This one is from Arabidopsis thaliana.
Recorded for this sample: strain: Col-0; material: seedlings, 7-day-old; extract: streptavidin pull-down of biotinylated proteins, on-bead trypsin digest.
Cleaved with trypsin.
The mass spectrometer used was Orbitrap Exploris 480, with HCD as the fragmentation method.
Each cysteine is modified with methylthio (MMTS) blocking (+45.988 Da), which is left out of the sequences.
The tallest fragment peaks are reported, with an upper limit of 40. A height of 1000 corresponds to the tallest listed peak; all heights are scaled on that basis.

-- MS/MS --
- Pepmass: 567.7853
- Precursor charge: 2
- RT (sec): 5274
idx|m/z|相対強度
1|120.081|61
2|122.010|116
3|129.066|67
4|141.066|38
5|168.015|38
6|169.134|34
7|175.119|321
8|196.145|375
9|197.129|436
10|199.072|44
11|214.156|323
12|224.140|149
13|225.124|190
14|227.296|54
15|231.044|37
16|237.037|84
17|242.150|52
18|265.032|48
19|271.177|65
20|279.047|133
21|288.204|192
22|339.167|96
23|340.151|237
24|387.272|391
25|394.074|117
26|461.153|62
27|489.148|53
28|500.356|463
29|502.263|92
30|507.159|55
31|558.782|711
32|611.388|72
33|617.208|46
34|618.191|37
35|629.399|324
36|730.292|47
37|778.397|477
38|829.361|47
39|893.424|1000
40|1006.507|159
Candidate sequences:
1. QLDCELVIR, 50%
2. QLDCEIVIR, 50%
I/L variants: identical fragment masses.
Measured neutral mass: 1133.556 Da
Ions assigned for the leading candidate: 175.12 = y1, 214.16 = a2, 224.14 = b2-H2O, 225.12 = b2-NH3, 237.04 = DC-CO internal, 242.15 = b2, 265.03 = DC internal, 271.18 = y2-NH3, 279.05 = CE internal, 288.20 = y2, 339.17 = b3-H2O, 340.15 = b3-NH3, 387.27 = y3, 394.07 = DCE internal, 489.15 = b4-NH3, 500.36 = y4, 507.16 = LDCE internal, 558.78 = precursor-H2O++, 611.39 = y5-H2O, 617.21 = b5-H2O, 618.19 = b5-NH3, 629.40 = y5, 730.29 = b6-H2O, 778.40 = y6, 829.36 = b7-H2O, 893.42 = y7, 1006.51 = y8